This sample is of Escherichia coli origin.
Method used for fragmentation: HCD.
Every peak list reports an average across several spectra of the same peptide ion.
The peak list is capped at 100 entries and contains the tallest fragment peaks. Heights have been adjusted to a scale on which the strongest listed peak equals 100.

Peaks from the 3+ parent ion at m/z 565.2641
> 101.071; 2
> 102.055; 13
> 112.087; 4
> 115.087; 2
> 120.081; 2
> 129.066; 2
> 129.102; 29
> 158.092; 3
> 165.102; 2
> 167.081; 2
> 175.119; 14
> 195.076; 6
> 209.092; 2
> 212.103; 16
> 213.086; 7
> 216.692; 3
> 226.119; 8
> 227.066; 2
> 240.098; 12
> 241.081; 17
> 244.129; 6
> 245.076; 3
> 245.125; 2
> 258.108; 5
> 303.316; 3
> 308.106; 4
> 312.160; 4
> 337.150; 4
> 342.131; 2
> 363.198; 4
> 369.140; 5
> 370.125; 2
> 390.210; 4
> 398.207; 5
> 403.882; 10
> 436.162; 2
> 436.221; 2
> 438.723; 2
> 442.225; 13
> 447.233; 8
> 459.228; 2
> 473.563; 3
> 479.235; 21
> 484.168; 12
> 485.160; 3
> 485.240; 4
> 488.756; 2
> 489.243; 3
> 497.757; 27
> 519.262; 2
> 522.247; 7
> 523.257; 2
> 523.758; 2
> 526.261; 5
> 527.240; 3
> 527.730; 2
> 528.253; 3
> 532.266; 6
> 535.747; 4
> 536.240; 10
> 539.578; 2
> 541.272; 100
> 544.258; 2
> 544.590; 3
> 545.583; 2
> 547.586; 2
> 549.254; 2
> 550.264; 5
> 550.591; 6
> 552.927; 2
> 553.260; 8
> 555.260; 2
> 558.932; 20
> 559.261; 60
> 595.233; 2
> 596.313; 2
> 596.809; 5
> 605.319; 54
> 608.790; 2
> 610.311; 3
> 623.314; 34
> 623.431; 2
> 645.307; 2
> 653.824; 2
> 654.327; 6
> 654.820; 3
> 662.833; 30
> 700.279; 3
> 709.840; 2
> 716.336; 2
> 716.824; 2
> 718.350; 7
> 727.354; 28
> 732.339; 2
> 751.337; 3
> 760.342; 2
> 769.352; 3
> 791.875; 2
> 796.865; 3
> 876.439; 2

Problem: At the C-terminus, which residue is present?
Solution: Arginine (R)

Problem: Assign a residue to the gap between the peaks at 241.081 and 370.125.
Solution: Gap: 129.044 | Match: glutamate (E) | Residue mass: 129.043

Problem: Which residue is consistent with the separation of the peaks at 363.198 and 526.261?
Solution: Difference 163.063, in line with tyrosine (Y) (residue mass 163.063).

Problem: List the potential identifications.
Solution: Q[-17.0265]EEDKSTNRPYTSR
Conf.: firm, 99%

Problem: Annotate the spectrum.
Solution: 175.119 = y1; 363.198 = y3; 526.261 = y4; 623.314 = y5; 312.160 = y5²⁺; 390.210 = y6²⁺; 447.233 = y7²⁺; 497.757 = y8²⁺; 541.272 = y9²⁺; 605.319 = y10²⁺; 662.833 = y11²⁺; 442.225 = y11³⁺; 727.354 = y12²⁺; 485.240 = y12³⁺; 791.875 = y13²⁺; 528.253 = y13³⁺; 241.081 = b2; 370.125 = b3; 700.279 = b6; 536.240 = b9²⁺; 716.824 = b12²⁺; 760.342 = b13²⁺; 158.092 = y1-NH3; 245.125 = y2-NH3; 876.439 = y7-NH3; 438.723 = y7-NH3²⁺; 488.756 = y8-H2O²⁺; 489.243 = y8-NH3²⁺; 532.266 = y9-H2O²⁺; 596.313 = y10-H2O²⁺; 596.809 = y10-NH3²⁺; 653.824 = y11-H2O²⁺; 718.350 = y12-H2O²⁺; 595.233 = b5-H2O; 527.730 = b9-NH3²⁺; 751.337 = b13-H2O²⁺; 213.086 = a2; 342.131 = a3; 559.261 = precursor-H2O³⁺; 227.066 = internal ED-H2O; 244.129 = internal DK; 245.076 = internal ED; 459.228 = internal STNR; 102.055 = Imm-E; 112.087 = Imm-R-NH3